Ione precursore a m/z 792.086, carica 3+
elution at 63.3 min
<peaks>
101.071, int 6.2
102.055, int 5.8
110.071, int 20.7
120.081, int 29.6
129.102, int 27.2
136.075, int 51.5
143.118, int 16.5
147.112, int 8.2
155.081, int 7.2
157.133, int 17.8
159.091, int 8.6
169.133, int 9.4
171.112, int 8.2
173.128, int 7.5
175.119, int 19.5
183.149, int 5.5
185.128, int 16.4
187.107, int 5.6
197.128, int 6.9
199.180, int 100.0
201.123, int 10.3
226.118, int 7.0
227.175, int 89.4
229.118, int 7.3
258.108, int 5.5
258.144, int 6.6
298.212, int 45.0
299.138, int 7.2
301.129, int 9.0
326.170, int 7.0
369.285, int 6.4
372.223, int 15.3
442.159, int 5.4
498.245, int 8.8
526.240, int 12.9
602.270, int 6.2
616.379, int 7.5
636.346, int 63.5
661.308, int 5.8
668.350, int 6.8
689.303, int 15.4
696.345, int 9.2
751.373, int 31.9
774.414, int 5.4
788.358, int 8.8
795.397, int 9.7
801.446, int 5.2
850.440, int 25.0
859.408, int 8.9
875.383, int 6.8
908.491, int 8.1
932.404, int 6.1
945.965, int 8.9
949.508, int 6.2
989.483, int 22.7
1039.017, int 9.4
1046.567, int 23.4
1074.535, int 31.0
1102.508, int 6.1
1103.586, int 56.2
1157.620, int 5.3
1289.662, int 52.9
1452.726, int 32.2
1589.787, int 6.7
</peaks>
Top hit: LLAVSGPFHYWGPVVDGQYLR [99%]
PTMs: none; Molecular formula: C114H164N28O28; Matched intensity: 77%; Precursor neutral mass: 2373.236 Da; Residues the ladder does not order: G6-F8, G17-L20
Labelled peaks: 101.071 Q immonium, 110.071 H immonium, 120.081 F immonium, 136.075 Y immonium, 143.118 int(AV-CO), 155.081 int(GP), 157.133 int(LA-CO), 159.091 W immonium, 169.133 int(PV-CO), 171.112 int(AV), 175.119 y1, 185.128 int(LA), 187.107 int(VS), 197.128 int(PV), 199.180 a2, 227.175 b2, 258.144 int(AVS), 298.212 b3, 301.129 int(HY), 636.346 y5, 751.373 y6, 795.397 y13++, 850.440 y7, 945.965 y16++, 949.508 y8, 989.483 y17++, 1039.017 y18++, 1046.567 y9, 1074.535 y19++, 1103.586 y10, 1289.662 y11, 1452.726 y12, 1589.787 y13

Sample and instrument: The digesting enzyme was trypsin. The data come from Q Exactive HF-X.